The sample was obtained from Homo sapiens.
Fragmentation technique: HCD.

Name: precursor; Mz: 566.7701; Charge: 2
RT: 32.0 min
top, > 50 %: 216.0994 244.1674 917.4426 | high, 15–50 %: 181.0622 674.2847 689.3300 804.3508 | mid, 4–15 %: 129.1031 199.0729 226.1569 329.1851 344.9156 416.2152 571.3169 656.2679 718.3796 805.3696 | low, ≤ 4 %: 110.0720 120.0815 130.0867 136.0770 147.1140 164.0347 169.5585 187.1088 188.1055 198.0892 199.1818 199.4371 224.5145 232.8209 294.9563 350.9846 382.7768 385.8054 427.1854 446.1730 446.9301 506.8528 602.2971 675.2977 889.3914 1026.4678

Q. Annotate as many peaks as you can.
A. 216.10: b2, 244.17: y2, 917.44: y8, 804.35: y7, 689.33: y6, 226.16: y2-H2O, 329.19: b3, 199.07: b2-NH3, 129.10: y1-H2O, 416.22: y4, 602.30: y5, 427.19: b4-NH3, 446.17: int. DSWG, 198.09: b2-H2O, 147.11: y1, 188.11: a2, 130.09: y1-NH3

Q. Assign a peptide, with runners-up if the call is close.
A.
1. SQLDSWGDPK (prob. 0.99)

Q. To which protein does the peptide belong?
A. Homeobox protein Hox-C10 (HOXC10, Q9NYD6), residues 74 to 83.